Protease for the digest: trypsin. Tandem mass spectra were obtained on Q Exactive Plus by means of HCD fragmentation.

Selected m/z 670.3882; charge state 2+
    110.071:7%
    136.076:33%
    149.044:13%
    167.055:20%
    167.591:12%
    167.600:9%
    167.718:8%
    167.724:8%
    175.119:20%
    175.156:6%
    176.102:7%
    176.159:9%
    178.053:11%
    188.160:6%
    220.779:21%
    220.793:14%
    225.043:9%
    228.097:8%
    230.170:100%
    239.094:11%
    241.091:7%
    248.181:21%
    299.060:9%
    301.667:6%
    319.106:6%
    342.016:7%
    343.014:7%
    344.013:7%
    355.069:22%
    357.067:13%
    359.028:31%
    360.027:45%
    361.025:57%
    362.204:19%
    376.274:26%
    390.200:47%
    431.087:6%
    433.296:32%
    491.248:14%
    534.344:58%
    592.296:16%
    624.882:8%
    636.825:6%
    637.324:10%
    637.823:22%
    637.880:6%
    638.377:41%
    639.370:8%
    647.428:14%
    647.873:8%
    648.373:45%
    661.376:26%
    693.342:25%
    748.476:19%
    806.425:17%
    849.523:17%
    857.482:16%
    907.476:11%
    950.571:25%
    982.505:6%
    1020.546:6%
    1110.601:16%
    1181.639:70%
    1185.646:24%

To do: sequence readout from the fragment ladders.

The precursor appears at m/z 670.3882 with charge 2+; its neutral mass is 1338.762 Da.

y series from the C-terminal end, starting value H2O + H+ (19.018):
y1 376.274: +357.256 = K(+229.16)
y2 433.296: +57.022 = G
y3 534.344: +101.048 = T
y4 647.428: +113.084 = L/I
y5 748.476: +101.048 = T
y6 849.523: +101.047 = T
y7 950.571: +101.048 = T
Step from the last y ion to MH+: 389.20 = C(+57.02) with the terminal +229.16

b series, reading in from the N-terminus, initial value a proton (1.007):
b1 390.200: +389.193 = C(+57.02) with the terminal +229.16
b2 491.248: +101.048 = T
b3 592.296: +101.048 = T
b4 693.342: +101.046 = T
b5 806.425: +113.083 = L/I
b6 907.476: +101.051 = T
How far from the last b ion to MH+ minus water? 414.28 = possibly G + K(+229.16) (order not shown)

The spectrum matches [+229.1629]-C[+57.0215]TTTITGK[+229.1629], whose calculated mass is 1338.758 Da. The masses do not tell L from I, so that choice is not read from the ladders.

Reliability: confident
Peak assignments: y1 +K[+229.1629] (376.274), y2 +G (433.296), y3 +T (534.344), y4 +I (647.428), y5 +T (748.476), y6 +T (849.523), y7 +T (950.571), b1 +[+229.1629]-C[+57.0215] (390.200), b2 +T (491.248), b3 +T (592.296), b4 +T (693.342), b5 +I (806.425), b6 +T (907.476), a1 (362.204), prec-H2O^2+ (661.376), whole tag (230.170)